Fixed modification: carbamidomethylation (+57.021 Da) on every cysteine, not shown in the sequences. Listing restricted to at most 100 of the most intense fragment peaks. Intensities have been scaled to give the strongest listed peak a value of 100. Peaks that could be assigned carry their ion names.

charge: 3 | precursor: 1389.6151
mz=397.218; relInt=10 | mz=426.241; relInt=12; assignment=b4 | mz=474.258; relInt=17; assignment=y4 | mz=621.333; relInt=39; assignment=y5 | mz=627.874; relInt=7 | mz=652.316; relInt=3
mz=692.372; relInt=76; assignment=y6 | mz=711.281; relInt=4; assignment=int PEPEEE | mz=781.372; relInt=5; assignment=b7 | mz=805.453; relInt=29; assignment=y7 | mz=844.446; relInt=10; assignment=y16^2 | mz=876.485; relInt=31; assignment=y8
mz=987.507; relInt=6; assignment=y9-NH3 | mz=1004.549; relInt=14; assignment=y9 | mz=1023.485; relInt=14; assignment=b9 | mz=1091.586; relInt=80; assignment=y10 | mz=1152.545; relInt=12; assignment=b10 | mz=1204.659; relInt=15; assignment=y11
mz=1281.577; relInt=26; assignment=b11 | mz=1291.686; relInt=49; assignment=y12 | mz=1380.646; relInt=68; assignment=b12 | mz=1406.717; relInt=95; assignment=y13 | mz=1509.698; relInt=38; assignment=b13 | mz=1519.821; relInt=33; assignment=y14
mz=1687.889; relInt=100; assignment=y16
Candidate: KAPEPEEEIEEVEES[Phospho]EDEGEDPALDSLSQAIAFQQAK
Estimated confidence: 99%
Cleavages seen: 19 of 36
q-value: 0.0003
Organism: Homo sapiens
Order not shown by the fragments: K1-E4, P5-E7, E8-I9, E14-D21, P22-A23, Q34-K37

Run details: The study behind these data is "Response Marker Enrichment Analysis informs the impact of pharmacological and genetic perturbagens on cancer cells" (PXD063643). Source species: Homo sapiens. This study builds and validates an enrichment method, Response Marker Enrichment Analysis, for inferring the effects of drugs on cancer cells from proteomics data. In this phosphoproteomics set, three acute myeloid leukaemia cell lines (P31/FUJ, MV4-11, HL-60) were treated with cytarabine for 2, 6 or 24 hours or left as controls, in triplicate, to build compound activity marker signatures. Recorded for this sample: strain: P31/FUJ; material: acute myeloid leukaemia cell line cells; health: acute myeloid leukaemia; extract: phosphopeptide enrichment (TiO2). The proteins were cleaved with trypsin. Data acquired on Q Exactive.